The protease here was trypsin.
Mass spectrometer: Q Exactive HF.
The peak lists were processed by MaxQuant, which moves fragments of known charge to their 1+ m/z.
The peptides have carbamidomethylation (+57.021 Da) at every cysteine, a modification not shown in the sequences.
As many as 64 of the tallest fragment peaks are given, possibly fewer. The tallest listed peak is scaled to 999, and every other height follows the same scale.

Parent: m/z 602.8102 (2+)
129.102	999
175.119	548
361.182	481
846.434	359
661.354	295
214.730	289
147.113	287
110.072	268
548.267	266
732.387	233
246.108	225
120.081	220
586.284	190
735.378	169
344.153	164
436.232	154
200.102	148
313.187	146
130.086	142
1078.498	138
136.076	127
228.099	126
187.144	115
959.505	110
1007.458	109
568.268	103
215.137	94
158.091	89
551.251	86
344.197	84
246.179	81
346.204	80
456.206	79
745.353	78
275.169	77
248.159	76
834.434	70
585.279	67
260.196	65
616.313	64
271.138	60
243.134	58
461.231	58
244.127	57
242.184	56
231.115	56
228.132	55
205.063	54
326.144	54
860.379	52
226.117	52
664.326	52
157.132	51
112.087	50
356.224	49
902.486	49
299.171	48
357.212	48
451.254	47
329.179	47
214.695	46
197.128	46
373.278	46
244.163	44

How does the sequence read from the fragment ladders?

The precursor at m/z 602.8102, charge 2+, has a neutral mass of 1203.606 Da.

y series read C-terminus first; origin at water plus a proton (19.018):
y1 147.113: +128.095 = K
y2 275.169: +128.056 = Q
y3 346.204: +71.035 = A
y4 461.231: +115.027 = D
y5 548.267: +87.036 = S
y6 661.354: +113.087 = L/I
y7 732.387: +71.033 = A
y8 846.434: +114.047 = N
y9 959.505: +113.071 = L/I
Going from the last y ion to the whole peptide (MH+): 245.11 = a gap that this step does not resolve

These singly charged ions give only part of the sequence: [gap 245.11]LNALSDAQK. Any L could be I.

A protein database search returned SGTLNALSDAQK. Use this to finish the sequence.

245.11: SGT, 245.101 by calculation
The whole peptide comes to 1203.610 Da, against 1203.606 measured.

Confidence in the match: 99%
Peak identities:
ion	m/z
y1	147.11
y2	275.17
y3	346.20
y4	461.23
y5	548.27
y6	661.35
y7	732.39
y8	846.43
y9	959.51
b3	246.11
y1-H2O	129.10
y1-NH3	130.09
y3-NH3	329.18
b3-H2O	228.10
b5-NH3	456.21
internal LNA	299.17